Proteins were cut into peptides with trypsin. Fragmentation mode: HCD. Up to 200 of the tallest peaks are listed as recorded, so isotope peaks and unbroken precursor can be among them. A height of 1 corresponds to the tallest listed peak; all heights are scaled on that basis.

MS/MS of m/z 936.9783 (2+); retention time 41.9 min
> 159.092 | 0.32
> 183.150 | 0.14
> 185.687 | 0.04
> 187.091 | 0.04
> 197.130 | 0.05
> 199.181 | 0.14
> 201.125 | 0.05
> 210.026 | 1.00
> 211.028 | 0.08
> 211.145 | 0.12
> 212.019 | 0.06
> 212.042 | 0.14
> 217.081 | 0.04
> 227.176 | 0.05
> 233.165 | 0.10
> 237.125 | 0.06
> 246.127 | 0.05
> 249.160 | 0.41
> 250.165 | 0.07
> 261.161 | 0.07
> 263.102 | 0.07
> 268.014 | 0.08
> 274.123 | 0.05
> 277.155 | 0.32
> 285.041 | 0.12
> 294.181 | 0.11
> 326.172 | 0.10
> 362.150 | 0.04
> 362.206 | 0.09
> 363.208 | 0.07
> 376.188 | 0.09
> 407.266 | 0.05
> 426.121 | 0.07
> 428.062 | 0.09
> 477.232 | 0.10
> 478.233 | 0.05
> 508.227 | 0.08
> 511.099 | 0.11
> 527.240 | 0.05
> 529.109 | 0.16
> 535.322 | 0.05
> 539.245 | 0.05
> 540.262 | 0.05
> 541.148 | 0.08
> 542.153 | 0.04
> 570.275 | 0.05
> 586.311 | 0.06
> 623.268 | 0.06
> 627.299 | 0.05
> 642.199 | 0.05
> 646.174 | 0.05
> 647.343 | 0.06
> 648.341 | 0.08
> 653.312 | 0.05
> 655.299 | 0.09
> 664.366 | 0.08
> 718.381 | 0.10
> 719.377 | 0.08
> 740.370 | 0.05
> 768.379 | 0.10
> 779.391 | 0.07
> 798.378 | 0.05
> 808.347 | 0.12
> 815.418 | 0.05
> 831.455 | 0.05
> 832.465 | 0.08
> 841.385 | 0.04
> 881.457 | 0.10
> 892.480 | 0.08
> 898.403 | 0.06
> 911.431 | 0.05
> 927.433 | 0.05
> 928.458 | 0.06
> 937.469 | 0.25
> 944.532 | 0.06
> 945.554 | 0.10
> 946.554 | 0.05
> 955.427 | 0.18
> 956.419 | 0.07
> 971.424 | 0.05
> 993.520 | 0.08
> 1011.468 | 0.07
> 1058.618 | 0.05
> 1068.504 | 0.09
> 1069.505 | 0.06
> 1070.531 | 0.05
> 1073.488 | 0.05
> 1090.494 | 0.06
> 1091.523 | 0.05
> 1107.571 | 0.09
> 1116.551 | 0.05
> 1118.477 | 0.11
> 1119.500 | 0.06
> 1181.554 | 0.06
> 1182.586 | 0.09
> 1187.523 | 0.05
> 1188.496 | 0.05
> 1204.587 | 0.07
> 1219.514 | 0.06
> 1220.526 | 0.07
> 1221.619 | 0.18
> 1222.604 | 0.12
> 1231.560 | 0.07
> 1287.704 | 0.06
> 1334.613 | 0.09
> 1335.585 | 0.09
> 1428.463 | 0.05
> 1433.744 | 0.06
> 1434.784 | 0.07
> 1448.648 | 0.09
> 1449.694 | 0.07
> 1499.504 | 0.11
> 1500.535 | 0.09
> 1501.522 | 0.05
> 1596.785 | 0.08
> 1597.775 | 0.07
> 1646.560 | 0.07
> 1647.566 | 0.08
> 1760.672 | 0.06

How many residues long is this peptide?
It contains 15 residues.

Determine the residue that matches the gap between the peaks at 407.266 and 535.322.
The observed gap, 128.056, agrees with the residue mass of glutamine (Q), 128.059.

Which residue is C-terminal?
Lysine (K)

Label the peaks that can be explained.
249.16 = a2, 250.17 = a2 isotope, 277.16 = b2, 294.18 = y2, 376.19 = int(LFD), 407.27 = y3, 535.32 = y4, 539.25 = b4, 647.34 = y5-NH3, 664.37 = y5, 779.39 = y6, 892.48 = y7, 928.46 = precursor-NH3^2+, 993.52 = y8, 1107.57 = y9, 1204.59 = y10-NH3, 1221.62 = y10, 1448.65 = b12-H2O, 1449.69 = y12, 1596.79 = y13

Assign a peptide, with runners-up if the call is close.
1) YLFDINNTLDEQIFK, probability 99%

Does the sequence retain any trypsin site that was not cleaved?
No missed cleavages.

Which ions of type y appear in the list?
y2, y3, y4, y5, y6, y7, y8, y9, y10, y12 and y13.